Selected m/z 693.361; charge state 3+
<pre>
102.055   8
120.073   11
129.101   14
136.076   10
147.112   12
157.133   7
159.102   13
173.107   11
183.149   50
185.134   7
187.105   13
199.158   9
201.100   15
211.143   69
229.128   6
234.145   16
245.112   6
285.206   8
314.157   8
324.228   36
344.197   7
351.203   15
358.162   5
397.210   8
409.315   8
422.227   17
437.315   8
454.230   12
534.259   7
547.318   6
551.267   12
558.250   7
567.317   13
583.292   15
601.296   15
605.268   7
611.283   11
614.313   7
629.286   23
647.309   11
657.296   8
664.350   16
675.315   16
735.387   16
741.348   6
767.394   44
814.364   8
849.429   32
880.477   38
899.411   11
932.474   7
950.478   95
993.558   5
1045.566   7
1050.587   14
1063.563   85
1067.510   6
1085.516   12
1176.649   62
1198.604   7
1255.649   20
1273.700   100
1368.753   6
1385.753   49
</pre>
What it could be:
1. VSPTDQGELTGILAELGYSK, probability 99%
Modifications: none
Monoisotopic mass: 2077.0579 Da
Share of listed intensity explained: 20%
Backbone bonds with an ion: 11 of 19
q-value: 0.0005
Order taken from the database: V1-S2, P3-E8, L9-T10, A14-E15
Annotated peaks:
| m/z | ion |
|---|---|
| 147.112 | y1 |
| 234.145 | y2 |
| 397.210 | y3 |
| 454.230 | y4 |
| 567.317 | y5 |
| 767.394 | y7 |
| 880.477 | y8 |
| 993.558 | y9 |
| 1050.587 | y10 |
| 187.105 | b2 |
| 814.364 | b8 |
| 1085.516 | b11 |
| 1198.604 | b12 |
| 129.101 | y1-H2O |
| 1067.510 | b11-H2O |
| 102.055 | Imm-E |
| 136.076 | Imm-Y |

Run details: Digestion: trypsin.